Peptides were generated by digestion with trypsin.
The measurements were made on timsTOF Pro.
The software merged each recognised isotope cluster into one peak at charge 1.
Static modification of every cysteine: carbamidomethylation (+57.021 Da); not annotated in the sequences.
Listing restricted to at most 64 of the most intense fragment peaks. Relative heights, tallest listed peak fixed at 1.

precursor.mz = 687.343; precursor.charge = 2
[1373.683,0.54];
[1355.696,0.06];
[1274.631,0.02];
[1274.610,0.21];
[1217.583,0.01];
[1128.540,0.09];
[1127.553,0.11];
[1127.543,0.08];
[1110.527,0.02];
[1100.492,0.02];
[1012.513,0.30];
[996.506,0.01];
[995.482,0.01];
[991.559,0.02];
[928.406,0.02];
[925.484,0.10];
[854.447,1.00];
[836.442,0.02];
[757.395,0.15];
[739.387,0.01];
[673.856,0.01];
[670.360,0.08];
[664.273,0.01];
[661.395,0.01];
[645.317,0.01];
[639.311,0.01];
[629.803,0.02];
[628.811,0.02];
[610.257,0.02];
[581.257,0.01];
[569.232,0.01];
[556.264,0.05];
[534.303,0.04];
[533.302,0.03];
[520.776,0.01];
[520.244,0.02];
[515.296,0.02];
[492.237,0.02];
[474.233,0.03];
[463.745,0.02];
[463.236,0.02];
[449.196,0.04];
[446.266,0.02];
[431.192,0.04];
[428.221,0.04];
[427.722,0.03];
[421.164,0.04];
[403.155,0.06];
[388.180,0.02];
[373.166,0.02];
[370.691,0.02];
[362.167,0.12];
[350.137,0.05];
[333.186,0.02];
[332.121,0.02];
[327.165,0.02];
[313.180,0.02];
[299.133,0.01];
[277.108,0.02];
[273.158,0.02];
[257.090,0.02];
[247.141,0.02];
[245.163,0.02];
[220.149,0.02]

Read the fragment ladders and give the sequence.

For precursor m/z 687.343 and charge 2+: neutral mass 1372.671 Da.

y series | from C-terminus | start H2O + H+ (19.018):
y(n) 333.186: +314.168 = perhaps K + W (order unknown)
y(n) 446.266: +113.080 = L/I
y(n) 533.302: +87.036 = S
y(n) 670.360: +137.058 = H
y(n) 757.395: +87.035 = S
y(n) 854.447: +97.052 = P
y(n) 925.484: +71.037 = A
y(n) 1012.513: +87.029 = S
y(n) 1127.543: +115.030 = D
y(n) 1274.610: +147.067 = F
Delta mass, final y ion to intact peptide (MH+): 99.07 = V

b series, N-terminal residue first, counted from a proton (1.007):
b2 247.141: +246.134 = perhaps F + V (order unknown)
b3 362.167: +115.026 = D
b4 449.196: +87.029 = S
b5 520.244: +71.048 = A
b(n) 928.406: +408.162 = a stretch of undetermined residues
b(n) 1128.540: +200.134 = perhaps L/I + S, or T + V (order unknown)
(MH+ - H2O) less the final b ion: 227.13 = perhaps A + R, or L/I + N, or Q + V (order unknown)

From b 1128.540, y 333.186 and the neutral mass: 87.04 = S

Partial sequence: VFDSAPSHSLS<gap 227.13>. Leu and Ile weigh the same, so both are written L.

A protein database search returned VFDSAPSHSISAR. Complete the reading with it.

227.13 = AR (calculated 227.138)
Whole peptide: calculated 1372.674 Da, measured 1372.671.

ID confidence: high
Peak identities:
* 333.186 = y3
* 446.266 = y4
* 533.302 = y5
* 670.360 = y6
* 757.395 = y7
* 854.447 = y8
* 427.722 = y8(2+)
* 925.484 = y9
* 1012.513 = y10
* 1127.543 = y11
* 1274.610 = y12
* 247.141 = b2
* 362.167 = b3
* 449.196 = b4
* 520.244 = b5
* 928.406 = b9
* 1128.540 = b11
* 515.296 = y5-H2O
* 739.387 = y7-H2O
* 370.691 = y7-NH3(2+)
* 836.442 = y8-H2O
* 995.482 = y10-NH3
* 628.811 = y12-H2O(2+)
* 431.192 = b4-H2O
* 1110.527 = b11-H2O
* 1373.683 = precursor